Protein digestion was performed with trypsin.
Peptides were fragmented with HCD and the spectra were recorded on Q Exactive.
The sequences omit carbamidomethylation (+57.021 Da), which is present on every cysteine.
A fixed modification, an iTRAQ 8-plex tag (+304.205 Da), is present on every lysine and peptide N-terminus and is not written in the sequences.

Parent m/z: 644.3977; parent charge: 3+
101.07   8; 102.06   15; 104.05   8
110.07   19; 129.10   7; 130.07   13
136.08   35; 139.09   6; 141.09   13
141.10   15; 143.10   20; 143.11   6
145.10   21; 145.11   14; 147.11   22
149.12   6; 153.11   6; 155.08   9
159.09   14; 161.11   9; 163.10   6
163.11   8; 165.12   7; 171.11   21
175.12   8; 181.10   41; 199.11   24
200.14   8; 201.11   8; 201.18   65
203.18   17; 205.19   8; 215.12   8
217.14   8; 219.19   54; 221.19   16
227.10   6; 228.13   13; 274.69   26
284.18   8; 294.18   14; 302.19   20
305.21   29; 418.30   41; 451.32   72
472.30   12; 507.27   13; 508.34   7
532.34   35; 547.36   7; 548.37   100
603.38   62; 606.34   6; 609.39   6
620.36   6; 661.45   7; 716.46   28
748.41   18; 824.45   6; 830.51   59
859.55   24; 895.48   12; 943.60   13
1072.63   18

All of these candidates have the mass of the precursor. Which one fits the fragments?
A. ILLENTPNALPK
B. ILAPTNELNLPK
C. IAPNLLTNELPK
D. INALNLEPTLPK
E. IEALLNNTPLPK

(D)
In terms of matched b and y ions, the counts are 7 for A, 5 for B, 5 for C, 12 for D and 7 for E.

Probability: 99%
Peaks accounted for: 451.32 (y1+), 548.37 (y2+), 274.69 (y2++), 661.45 (y3+), 859.55 (y5+), 418.30 (b1+), 532.34 (b2+), 603.38 (b3+), 716.46 (b4+), 830.51 (b5+), 943.60 (b6+), 1072.63 (b7+), 102.06 (immonium E), 305.21 (cleaved tag)